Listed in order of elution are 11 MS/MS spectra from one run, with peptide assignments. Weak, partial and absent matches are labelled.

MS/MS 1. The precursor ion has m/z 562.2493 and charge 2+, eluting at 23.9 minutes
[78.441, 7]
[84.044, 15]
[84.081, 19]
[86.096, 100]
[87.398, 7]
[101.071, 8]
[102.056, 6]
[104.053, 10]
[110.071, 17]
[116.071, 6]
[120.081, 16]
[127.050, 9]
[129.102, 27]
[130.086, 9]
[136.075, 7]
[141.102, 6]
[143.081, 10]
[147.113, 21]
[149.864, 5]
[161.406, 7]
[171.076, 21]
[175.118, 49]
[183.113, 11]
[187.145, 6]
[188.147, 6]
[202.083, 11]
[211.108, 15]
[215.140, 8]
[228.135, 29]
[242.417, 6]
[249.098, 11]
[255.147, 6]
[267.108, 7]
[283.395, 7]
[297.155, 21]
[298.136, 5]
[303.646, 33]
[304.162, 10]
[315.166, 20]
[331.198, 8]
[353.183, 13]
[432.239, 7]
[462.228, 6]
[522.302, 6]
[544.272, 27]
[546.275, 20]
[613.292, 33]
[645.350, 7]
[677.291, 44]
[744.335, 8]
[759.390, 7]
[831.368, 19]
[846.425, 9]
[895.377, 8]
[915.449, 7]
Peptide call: LNSMPM[Oxidation]EER picked at isotope +1
Conf.: very strong, 99%
Chemical formula: C44H75N13O17S2; Theoretical neutral mass: 1121.4845 Da
Identified fragments:
[78.441, 7] ?
[84.044, 15] E-H2O immonium
[84.081, 19] ?
[86.096, 100] L/I immonium
[87.398, 7] ?
[101.071, 8] ?
[102.056, 6] E immonium
[104.053, 10] M immonium
[110.071, 17] ?
[116.071, 6] ?
[120.081, 16] ?
[127.050, 9] ?
[129.102, 27] ?
[130.086, 9] ?
[136.075, 7] ?
[141.102, 6] ?
[143.081, 10] ?
[147.113, 21] ?
[149.864, 5] ?
[161.406, 7] ?
[171.076, 21] ?
[175.118, 49] y1
[183.113, 11] ?
[187.145, 6] ?
[188.147, 6] ?
[202.083, 11] ?
[211.108, 15] b2-NH3
[215.140, 8] ?
[228.135, 29] b2
[242.417, 6] ?
[249.098, 11] ?
[255.147, 6] ?
[267.108, 7] ?
[283.395, 7] ?
[297.155, 21] b3-H2O
[298.136, 5] b3-NH3
[303.646, 33] ?
[304.162, 10] y2
[315.166, 20] b3
[331.198, 8] ?
[353.183, 13] ?
[432.239, 7] ?
[462.228, 6] ?
[522.302, 6] ?
[544.272, 27] ?
[546.275, 20] ?
[613.292, 33] y5-CH4SO
[645.350, 7] ?
[677.291, 44] y5
[744.335, 8] y6-CH4SO
[759.390, 7] ?
[831.368, 19] y7-CH4SO
[846.425, 9] ?
[895.377, 8] ?
[915.449, 7] ?

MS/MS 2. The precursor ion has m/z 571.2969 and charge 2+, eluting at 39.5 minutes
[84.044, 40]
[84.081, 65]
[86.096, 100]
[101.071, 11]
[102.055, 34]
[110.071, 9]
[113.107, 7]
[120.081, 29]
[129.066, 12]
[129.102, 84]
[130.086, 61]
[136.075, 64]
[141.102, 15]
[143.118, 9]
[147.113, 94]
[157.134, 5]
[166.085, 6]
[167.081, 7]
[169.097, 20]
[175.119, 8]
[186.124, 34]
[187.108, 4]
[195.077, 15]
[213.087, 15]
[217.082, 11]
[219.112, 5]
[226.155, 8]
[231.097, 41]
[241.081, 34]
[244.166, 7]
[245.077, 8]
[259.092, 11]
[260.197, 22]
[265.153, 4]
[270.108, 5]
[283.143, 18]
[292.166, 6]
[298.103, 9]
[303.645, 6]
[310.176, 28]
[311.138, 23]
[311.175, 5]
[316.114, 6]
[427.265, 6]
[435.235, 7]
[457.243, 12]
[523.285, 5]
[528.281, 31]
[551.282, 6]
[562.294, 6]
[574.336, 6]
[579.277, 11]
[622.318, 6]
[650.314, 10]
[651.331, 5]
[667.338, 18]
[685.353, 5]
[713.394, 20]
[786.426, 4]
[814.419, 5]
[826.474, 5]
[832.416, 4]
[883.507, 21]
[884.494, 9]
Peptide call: EEGLK[Carbamidomethyl]AFYK
Conf.: strong, 90%
Chemical formula: C53H80N12O16; Theoretical neutral mass: 1140.5815 Da
Identified fragments:
[84.044, 40] E-H2O immonium
[84.081, 65] K-NH3 immonium
[86.096, 100] L/I immonium
[101.071, 11] ?
[102.055, 34] a1
[110.071, 9] ?
[113.107, 7] ?
[120.081, 29] F immonium
[129.066, 12] ?
[129.102, 84] y1-H2O
[130.086, 61] y1-NH3
[136.075, 64] Y immonium
[141.102, 15] ?
[143.118, 9] ?
[147.113, 94] y1
[157.134, 5] ?
[166.085, 6] ?
[167.081, 7] ?
[169.097, 20] ?
[175.119, 8] ?
[186.124, 34] ?
[187.108, 4] ?
[195.077, 15] ?
[213.087, 15] ?
[217.082, 11] ?
[219.112, 5] int. AF
[226.155, 8] ?
[231.097, 41] a2
[241.081, 34] b2-H2O
[244.166, 7] ?
[245.077, 8] ?
[259.092, 11] b2
[260.197, 22] ?
[265.153, 4] ?
[270.108, 5] ?
[283.143, 18] int. FY-CO
[292.166, 6] y2-H2O
[298.103, 9] b3-H2O
[303.645, 6] ?
[310.176, 28] y2
[311.138, 23] int. FY
[311.175, 5] ?
[316.114, 6] b3
[427.265, 6] int. GLK[Carbamidomethyl]A
[435.235, 7] ?
[457.243, 12] y3
[523.285, 5] ?
[528.281, 31] y4
[551.282, 6] ?
[562.294, 6] p-H2O^2
[574.336, 6] ?
[579.277, 11] ?
[622.318, 6] ?
[650.314, 10] ?
[651.331, 5] ?
[667.338, 18] b6-H2O
[685.353, 5] b6
[713.394, 20] y5
[786.426, 4] ?
[814.419, 5] ?
[826.474, 5] y6
[832.416, 4] b7
[883.507, 21] y7
[884.494, 9] ?

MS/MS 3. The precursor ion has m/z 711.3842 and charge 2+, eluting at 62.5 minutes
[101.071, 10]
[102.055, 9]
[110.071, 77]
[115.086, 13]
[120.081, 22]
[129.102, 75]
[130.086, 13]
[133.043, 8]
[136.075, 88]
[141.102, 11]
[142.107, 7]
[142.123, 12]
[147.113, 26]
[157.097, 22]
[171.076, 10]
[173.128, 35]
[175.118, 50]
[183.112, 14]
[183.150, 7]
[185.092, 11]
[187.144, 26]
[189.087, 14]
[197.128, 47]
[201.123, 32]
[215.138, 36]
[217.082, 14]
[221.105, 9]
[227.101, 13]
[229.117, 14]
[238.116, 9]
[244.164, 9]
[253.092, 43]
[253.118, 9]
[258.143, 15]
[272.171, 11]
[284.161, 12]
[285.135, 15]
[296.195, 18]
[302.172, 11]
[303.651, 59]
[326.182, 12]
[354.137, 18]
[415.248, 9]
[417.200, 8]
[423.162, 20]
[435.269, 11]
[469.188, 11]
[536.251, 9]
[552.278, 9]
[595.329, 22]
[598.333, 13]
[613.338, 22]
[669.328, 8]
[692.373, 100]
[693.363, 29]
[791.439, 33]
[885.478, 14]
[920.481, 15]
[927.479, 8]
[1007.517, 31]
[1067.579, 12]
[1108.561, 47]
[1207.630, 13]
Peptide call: ITVTSEVPFSK[Carboxymethyl]R
Conf.: moderate, 70%
Identified fragments:
[101.071, 10] ?
[102.055, 9] E immonium
[110.071, 77] ?
[115.086, 13] ?
[120.081, 22] F immonium
[129.102, 75] ?
[130.086, 13] ?
[133.043, 8] ?
[136.075, 88] ?
[141.102, 11] ?
[142.107, 7] ?
[142.123, 12] ?
[147.113, 26] ?
[157.097, 22] ?
[171.076, 10] ?
[173.128, 35] ?
[175.118, 50] y1
[183.112, 14] ?
[183.150, 7] ?
[185.092, 11] ?
[187.144, 26] a2
[189.087, 14] ?
[197.128, 47] b2-H2O
[201.123, 32] ?
[215.138, 36] b2
[217.082, 14] ?
[221.105, 9] ?
[227.101, 13] ?
[229.117, 14] ?
[238.116, 9] ?
[244.164, 9] ?
[253.092, 43] ?
[253.118, 9] ?
[258.143, 15] ?
[272.171, 11] ?
[284.161, 12] int. TVT-H2O
[285.135, 15] ?
[296.195, 18] b3-H2O
[302.172, 11] int. TVT
[303.651, 59] ?
[326.182, 12] ?
[354.137, 18] ?
[415.248, 9] ?
[417.200, 8] int. VTSE
[423.162, 20] ?
[435.269, 11] ?
[469.188, 11] ?
[536.251, 9] ?
[552.278, 9] ?
[595.329, 22] ?
[598.333, 13] ?
[613.338, 22] ?
[669.328, 8] ?
[692.373, 100] y5
[693.363, 29] ?
[791.439, 33] y6
[885.478, 14] ?
[920.481, 15] y7
[927.479, 8] ?
[1007.517, 31] y8
[1067.579, 12] ?
[1108.561, 47] y9
[1207.630, 13] y10

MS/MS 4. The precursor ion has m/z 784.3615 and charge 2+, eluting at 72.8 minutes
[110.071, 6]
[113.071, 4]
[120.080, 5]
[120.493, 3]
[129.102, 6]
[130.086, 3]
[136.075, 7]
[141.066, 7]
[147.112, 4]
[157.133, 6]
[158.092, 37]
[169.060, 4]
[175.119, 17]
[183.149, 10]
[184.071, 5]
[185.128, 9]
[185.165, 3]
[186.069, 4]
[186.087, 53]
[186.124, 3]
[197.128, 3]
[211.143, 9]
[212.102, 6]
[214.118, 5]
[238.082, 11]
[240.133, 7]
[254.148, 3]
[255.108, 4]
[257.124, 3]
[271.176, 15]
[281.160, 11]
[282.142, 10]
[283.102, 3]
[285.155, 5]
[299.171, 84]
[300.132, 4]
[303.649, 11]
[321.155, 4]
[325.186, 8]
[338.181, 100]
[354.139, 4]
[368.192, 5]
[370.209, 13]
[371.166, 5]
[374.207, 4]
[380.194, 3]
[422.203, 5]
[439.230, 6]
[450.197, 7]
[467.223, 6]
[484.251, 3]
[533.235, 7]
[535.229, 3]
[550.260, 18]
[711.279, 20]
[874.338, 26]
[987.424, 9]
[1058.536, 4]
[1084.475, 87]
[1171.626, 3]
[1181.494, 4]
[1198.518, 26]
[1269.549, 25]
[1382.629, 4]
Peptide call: no peptide assigned

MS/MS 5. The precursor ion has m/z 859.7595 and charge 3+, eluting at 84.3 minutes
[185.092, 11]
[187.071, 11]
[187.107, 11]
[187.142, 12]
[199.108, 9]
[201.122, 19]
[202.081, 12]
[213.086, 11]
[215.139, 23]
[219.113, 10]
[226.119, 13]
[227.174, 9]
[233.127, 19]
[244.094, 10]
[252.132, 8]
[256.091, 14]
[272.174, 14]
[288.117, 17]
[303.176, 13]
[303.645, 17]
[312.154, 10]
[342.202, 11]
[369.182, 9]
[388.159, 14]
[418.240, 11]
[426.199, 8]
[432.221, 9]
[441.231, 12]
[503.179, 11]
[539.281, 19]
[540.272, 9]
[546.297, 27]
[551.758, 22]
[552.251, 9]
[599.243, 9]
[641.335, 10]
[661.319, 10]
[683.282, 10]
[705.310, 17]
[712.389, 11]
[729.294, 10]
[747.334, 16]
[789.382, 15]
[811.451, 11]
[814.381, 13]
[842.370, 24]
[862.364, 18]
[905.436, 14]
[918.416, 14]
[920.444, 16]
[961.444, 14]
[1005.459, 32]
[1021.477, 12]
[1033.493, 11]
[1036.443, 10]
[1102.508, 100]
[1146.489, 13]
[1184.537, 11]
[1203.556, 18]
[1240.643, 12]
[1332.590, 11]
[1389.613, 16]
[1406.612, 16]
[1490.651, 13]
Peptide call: APTIETVVLYTGETPSEQDQGK[Carboxymethyl]R
Conf.: weak, 60%
Identified fragments:
[185.092, 11] ?
[187.071, 11] ?
[187.107, 11] ?
[187.142, 12] ?
[199.108, 9] ?
[201.122, 19] ?
[202.081, 12] ?
[213.086, 11] ?
[215.139, 23] ?
[219.113, 10] ?
[226.119, 13] ?
[227.174, 9] ?
[233.127, 19] ?
[244.094, 10] ?
[252.132, 8] b3-H2O
[256.091, 14] ?
[272.174, 14] ?
[288.117, 17] int. TGE
[303.176, 13] ?
[303.645, 17] ?
[312.154, 10] ?
[342.202, 11] ?
[369.182, 9] ?
[388.159, 14] ?
[418.240, 11] y3
[426.199, 8] ?
[432.221, 9] ?
[441.231, 12] int. PTIE
[503.179, 11] ?
[539.281, 19] ?
[540.272, 9] ?
[546.297, 27] y4
[551.758, 22] y9^2
[552.251, 9] ?
[599.243, 9] ?
[641.335, 10] ?
[661.319, 10] y5
[683.282, 10] ?
[705.310, 17] ?
[712.389, 11] b7
[729.294, 10] ?
[747.334, 16] ?
[789.382, 15] y6
[811.451, 11] b8
[814.381, 13] ?
[842.370, 24] ?
[862.364, 18] ?
[905.436, 14] ?
[918.416, 14] y7
[920.444, 16] ?
[961.444, 14] ?
[1005.459, 32] y8
[1021.477, 12] ?
[1033.493, 11] y18^2
[1036.443, 10] ?
[1102.508, 100] y9
[1146.489, 13] ?
[1184.537, 11] ?
[1203.556, 18] y10
[1240.643, 12] ?
[1332.590, 11] y11
[1389.613, 16] y12
[1406.612, 16] ?
[1490.651, 13] y13

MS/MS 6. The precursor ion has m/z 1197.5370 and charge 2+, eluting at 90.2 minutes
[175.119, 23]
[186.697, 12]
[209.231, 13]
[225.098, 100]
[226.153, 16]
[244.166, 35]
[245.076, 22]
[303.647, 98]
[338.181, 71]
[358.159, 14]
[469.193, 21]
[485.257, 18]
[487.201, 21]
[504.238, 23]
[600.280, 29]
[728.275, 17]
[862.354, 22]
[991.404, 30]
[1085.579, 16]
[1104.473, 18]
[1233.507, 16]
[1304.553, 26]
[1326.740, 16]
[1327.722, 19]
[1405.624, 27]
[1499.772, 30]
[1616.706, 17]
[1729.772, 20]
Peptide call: ELDEIIM[Oxidation]QTAEIENEDEAER picked at isotope +1
Conf.: very strong, 98%
Chemical formula: C97H157N25O43S; Theoretical neutral mass: 2392.0588 Da
Identified fragments:
[175.119, 23] y1
[186.697, 12] ?
[209.231, 13] ?
[225.098, 100] ?
[226.153, 16] ?
[244.166, 35] ?
[245.076, 22] ?
[303.647, 98] ?
[338.181, 71] ?
[358.159, 14] b3
[469.193, 21] b4-H2O
[485.257, 18] ?
[487.201, 21] b4
[504.238, 23] y4
[600.280, 29] b5
[728.275, 17] ?
[862.354, 22] y7
[991.404, 30] y8
[1085.579, 16] ?
[1104.473, 18] y9
[1233.507, 16] y10
[1304.553, 26] y11
[1326.740, 16] ?
[1327.722, 19] ?
[1405.624, 27] y12
[1499.772, 30] ?
[1616.706, 17] y14-CH4SO
[1729.772, 20] y15-CH4SO

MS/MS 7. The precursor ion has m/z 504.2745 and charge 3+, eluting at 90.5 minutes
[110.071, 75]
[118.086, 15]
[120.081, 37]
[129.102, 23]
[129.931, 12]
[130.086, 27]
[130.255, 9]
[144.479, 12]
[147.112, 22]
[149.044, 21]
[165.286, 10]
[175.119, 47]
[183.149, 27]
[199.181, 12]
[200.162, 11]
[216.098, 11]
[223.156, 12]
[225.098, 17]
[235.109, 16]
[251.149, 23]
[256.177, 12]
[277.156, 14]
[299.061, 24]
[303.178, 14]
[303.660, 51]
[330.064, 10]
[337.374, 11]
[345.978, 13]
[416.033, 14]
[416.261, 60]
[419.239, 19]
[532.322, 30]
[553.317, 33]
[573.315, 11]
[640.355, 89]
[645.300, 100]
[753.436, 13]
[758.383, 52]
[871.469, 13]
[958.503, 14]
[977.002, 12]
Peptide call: unassigned

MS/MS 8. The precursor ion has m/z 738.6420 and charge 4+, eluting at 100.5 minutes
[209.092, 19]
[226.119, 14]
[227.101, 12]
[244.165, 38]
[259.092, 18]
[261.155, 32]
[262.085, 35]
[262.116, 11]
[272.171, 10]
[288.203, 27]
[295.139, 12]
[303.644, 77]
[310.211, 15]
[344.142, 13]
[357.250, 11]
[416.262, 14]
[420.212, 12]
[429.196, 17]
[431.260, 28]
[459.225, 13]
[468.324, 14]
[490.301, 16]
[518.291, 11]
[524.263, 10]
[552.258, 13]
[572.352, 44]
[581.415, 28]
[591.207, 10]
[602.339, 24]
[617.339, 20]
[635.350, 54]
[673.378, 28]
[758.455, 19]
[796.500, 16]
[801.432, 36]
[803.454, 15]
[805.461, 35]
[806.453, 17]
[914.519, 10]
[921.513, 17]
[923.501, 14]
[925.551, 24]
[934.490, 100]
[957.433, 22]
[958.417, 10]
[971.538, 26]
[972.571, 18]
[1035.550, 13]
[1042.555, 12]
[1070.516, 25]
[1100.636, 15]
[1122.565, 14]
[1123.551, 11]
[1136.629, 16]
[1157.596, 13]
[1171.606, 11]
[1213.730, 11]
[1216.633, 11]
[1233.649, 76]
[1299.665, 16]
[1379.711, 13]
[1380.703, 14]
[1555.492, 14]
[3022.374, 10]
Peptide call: EPIPVLPTVHYNMGGIPTNYK[Carboxymethyl]GQVLR
Conf.: weak, 40%
Identified fragments:
[209.092, 19] b2-H2O
[226.119, 14] ?
[227.101, 12] b2
[244.165, 38] ?
[259.092, 18] ?
[261.155, 32] ?
[262.085, 35] ?
[262.116, 11] ?
[272.171, 10] ?
[288.203, 27] y2
[295.139, 12] ?
[303.644, 77] ?
[310.211, 15] int. IPV
[344.142, 13] ?
[357.250, 11] ?
[416.262, 14] ?
[420.212, 12] ?
[429.196, 17] ?
[431.260, 28] ?
[459.225, 13] ?
[468.324, 14] ?
[490.301, 16] ?
[518.291, 11] y8^2
[524.263, 10] ?
[552.258, 13] ?
[572.352, 44] y5
[581.415, 28] ?
[591.207, 10] ?
[602.339, 24] ?
[617.339, 20] y10^2
[635.350, 54] ?
[673.378, 28] ?
[758.455, 19] y6
[796.500, 16] ?
[801.432, 36] ?
[803.454, 15] ?
[805.461, 35] ?
[806.453, 17] ?
[914.519, 10] ?
[921.513, 17] y7
[923.501, 14] ?
[925.551, 24] ?
[934.490, 100] ?
[957.433, 22] ?
[958.417, 10] ?
[971.538, 26] ?
[972.571, 18] ?
[1035.550, 13] y8
[1042.555, 12] ?
[1070.516, 25] ?
[1100.636, 15] ?
[1122.565, 14] ?
[1123.551, 11] ?
[1136.629, 16] y9
[1157.596, 13] ?
[1171.606, 11] ?
[1213.730, 11] ?
[1216.633, 11] y10-NH3
[1233.649, 76] y10
[1299.665, 16] ?
[1379.711, 13] ?
[1380.703, 14] b25-NH3^2
[1555.492, 14] ?
[3022.374, 10] ?

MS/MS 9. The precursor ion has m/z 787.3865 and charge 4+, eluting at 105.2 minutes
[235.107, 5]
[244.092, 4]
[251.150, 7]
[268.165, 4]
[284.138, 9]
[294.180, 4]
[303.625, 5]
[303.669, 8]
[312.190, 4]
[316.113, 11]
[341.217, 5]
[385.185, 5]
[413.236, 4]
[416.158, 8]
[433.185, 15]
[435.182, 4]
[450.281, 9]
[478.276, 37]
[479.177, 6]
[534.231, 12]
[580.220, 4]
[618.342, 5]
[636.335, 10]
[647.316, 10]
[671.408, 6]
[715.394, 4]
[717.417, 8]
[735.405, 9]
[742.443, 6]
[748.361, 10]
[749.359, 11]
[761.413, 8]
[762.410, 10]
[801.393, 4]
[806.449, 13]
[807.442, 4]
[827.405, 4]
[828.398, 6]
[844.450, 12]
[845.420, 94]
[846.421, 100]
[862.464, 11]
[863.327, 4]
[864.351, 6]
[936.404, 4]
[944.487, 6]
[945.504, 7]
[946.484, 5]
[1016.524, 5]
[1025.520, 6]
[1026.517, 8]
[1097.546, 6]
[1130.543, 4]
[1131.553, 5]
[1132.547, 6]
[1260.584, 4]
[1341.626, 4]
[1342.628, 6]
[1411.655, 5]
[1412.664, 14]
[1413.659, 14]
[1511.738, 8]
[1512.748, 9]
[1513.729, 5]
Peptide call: HLGGIPWTYAEDAVPTLTPC[Carbamidomethyl]RFTGSEIR picked at isotope +2
Conf.: weak, 50%
Identified fragments:
[235.107, 5] ?
[244.092, 4] ?
[251.150, 7] b2
[268.165, 4] ?
[284.138, 9] ?
[294.180, 4] ?
[303.625, 5] ?
[303.669, 8] ?
[312.190, 4] ?
[316.113, 11] ?
[341.217, 5] ?
[385.185, 5] ?
[413.236, 4] ?
[416.158, 8] ?
[433.185, 15] ?
[435.182, 4] ?
[450.281, 9] a5
[478.276, 37] b5
[479.177, 6] ?
[534.231, 12] ?
[580.220, 4] ?
[618.342, 5] ?
[636.335, 10] ?
[647.316, 10] ?
[671.408, 6] ?
[715.394, 4] ?
[717.417, 8] ?
[735.405, 9] ?
[742.443, 6] ?
[748.361, 10] ?
[749.359, 11] ?
[761.413, 8] b7
[762.410, 10] b7+i
[801.393, 4] ?
[806.449, 13] ?
[807.442, 4] ?
[827.405, 4] ?
[828.398, 6] b22^3
[844.450, 12] b8-H2O
[845.420, 94] ?
[846.421, 100] ?
[862.464, 11] b8
[863.327, 4] ?
[864.351, 6] ?
[936.404, 4] ?
[944.487, 6] ?
[945.504, 7] ?
[946.484, 5] y25^3
[1016.524, 5] ?
[1025.520, 6] b9
[1026.517, 8] b9+i
[1097.546, 6] ?
[1130.543, 4] ?
[1131.553, 5] ?
[1132.547, 6] ?
[1260.584, 4] ?
[1341.626, 4] ?
[1342.628, 6] ?
[1411.655, 5] b13
[1412.664, 14] b13+i
[1413.659, 14] b13+2i
[1511.738, 8] ?
[1512.748, 9] ?
[1513.729, 5] ?

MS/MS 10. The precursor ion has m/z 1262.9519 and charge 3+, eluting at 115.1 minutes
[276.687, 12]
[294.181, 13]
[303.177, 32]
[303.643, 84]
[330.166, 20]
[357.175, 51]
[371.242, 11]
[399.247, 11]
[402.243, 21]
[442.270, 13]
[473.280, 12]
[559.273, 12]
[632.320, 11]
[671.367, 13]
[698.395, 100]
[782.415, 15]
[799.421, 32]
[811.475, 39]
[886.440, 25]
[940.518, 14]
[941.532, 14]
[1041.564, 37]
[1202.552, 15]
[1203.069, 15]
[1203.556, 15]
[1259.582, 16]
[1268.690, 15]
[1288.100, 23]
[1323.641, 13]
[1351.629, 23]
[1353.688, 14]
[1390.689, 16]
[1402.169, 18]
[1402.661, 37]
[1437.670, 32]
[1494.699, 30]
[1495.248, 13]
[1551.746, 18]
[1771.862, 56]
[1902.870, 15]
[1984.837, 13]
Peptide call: unidentified

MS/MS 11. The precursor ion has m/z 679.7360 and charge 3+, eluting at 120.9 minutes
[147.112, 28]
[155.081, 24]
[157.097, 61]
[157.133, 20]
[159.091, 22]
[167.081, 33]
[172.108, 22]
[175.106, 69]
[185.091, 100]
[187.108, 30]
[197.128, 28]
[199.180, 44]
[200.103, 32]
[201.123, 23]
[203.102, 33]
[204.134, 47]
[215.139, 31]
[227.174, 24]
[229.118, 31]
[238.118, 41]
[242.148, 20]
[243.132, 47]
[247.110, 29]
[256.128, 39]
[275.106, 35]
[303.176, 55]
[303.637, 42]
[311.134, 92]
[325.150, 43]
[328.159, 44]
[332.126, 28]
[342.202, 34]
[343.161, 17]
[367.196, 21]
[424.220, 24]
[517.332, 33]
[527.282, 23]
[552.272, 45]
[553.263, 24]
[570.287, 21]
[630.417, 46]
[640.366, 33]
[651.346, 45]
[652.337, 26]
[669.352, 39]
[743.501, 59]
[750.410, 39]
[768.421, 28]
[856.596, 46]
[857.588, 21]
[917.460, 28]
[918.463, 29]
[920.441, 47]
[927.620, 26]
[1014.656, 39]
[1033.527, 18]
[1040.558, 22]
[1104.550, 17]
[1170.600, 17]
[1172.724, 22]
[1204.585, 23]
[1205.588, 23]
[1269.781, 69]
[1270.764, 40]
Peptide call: QAQIEVVPSASALIIK[Carboxymethyl]ALK
Conf.: moderate, 70%
Identified fragments:
[147.112, 28] y1
[155.081, 24] ?
[157.097, 61] ?
[157.133, 20] ?
[159.091, 22] ?
[167.081, 33] ?
[172.108, 22] a2
[175.106, 69] ?
[185.091, 100] ?
[187.108, 30] ?
[197.128, 28] ?
[199.180, 44] ?
[200.103, 32] b2
[201.123, 23] ?
[203.102, 33] ?
[204.134, 47] ?
[215.139, 31] ?
[227.174, 24] ?
[229.118, 31] ?
[238.118, 41] int. PSA-H2O
[242.148, 20] ?
[243.132, 47] ?
[247.110, 29] ?
[256.128, 39] int. PSA
[275.106, 35] ?
[303.176, 55] ?
[303.637, 42] ?
[311.134, 92] b3-NH3
[325.150, 43] ?
[328.159, 44] b3
[332.126, 28] ?
[342.202, 34] int. IEV
[343.161, 17] int. PSAS
[367.196, 21] ?
[424.220, 24] b4-NH3
[517.332, 33] y4
[527.282, 23] int. PSASAL
[552.272, 45] b5-H2O
[553.263, 24] b5-NH3
[570.287, 21] b5
[630.417, 46] y5
[640.366, 33] ?
[651.346, 45] b6-H2O
[652.337, 26] ?
[669.352, 39] b6
[743.501, 59] y6
[750.410, 39] b7-H2O
[768.421, 28] b7
[856.596, 46] ?
[857.588, 21] ?
[917.460, 28] ?
[918.463, 29] ?
[920.441, 47] ?
[927.620, 26] y8
[1014.656, 39] y9
[1033.527, 18] ?
[1040.558, 22] ?
[1104.550, 17] ?
[1170.600, 17] ?
[1172.724, 22] y11
[1204.585, 23] ?
[1205.588, 23] ?
[1269.781, 69] y12
[1270.764, 40] ?

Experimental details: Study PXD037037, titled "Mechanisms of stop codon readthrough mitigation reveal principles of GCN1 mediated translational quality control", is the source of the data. Species listed for the study: Caenorhabditis elegans and Homo sapiens. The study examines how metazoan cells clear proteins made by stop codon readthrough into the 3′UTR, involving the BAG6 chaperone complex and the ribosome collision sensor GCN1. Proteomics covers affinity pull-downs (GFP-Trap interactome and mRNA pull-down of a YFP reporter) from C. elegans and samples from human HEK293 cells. Protein cleavage by trypsin. Measured on Q Exactive HF (HCD).